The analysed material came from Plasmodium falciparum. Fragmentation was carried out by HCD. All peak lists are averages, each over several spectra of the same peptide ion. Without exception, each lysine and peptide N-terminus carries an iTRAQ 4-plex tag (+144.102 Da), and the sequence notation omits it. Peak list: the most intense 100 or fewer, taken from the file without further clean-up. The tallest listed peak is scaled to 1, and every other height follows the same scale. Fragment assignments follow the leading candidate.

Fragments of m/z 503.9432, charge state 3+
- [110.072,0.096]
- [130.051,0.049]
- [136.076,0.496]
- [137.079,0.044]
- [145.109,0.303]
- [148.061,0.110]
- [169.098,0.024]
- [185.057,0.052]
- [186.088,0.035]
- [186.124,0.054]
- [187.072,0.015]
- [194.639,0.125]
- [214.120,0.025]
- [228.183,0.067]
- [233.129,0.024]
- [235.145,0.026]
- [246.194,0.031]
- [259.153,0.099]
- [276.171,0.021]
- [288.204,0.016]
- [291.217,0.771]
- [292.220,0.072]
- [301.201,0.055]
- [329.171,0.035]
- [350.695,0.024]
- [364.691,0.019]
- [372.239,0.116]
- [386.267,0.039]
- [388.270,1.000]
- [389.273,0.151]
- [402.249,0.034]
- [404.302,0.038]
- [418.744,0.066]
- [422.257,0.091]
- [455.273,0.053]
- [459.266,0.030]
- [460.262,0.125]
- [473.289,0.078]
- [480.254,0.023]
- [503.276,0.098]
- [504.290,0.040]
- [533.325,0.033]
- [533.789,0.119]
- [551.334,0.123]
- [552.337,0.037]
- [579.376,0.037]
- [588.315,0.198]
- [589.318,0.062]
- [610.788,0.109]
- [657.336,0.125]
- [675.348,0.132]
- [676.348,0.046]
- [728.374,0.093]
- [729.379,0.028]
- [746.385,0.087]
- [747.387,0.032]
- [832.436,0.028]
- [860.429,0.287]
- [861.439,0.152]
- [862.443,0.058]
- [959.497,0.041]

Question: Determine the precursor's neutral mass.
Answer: 1508.808 Da, which is the difference m/z − 1.00728 multiplied by 3.

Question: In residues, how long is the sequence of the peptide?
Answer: Length: 11 residues.

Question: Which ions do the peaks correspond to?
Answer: y1 +K (291.217) | y2 +P (388.270) | y2++ (194.639) | y3 +Y (551.334) | y3++ (276.171) | b1 +N (259.153) | b2 +I (372.239) | b3 +T (473.289) | b4 +D (588.315) | b5 +S (675.348) | b6 +A (746.385) | b7 +N (860.429) | b8 +V (959.497) | y2-NH3++ (186.124) | y3-H2O (533.325) | b3-H2O (455.273) | b5-H2O (657.336) | b6-H2O (728.374) | a7 (832.436) | internal AN (186.088) | internal NV (214.120) | Y immonium (136.076) | tag ion (145.109) | Y immonium M+1 (137.079) | y1 M+1 (292.220) | y2 M+1 (389.273) | y3 M+1 (552.337) | b4 M+1 (589.318) | b5 M+1 (676.348) | b6-H2O M+1 (729.379) | b6 M+1 (747.387) | b7 M+1 (861.439) | b7 M+2 (862.443)

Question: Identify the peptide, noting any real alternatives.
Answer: NITDSANVYPK 0.99

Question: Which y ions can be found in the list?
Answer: y1, y2 and y3.

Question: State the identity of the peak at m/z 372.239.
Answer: The peak at m/z 372.239 comes from b2, that is, the first 2 residues (NI), charge 1+.

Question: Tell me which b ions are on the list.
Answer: b1, b2, b3, b4, b5, b6, b7 and b8.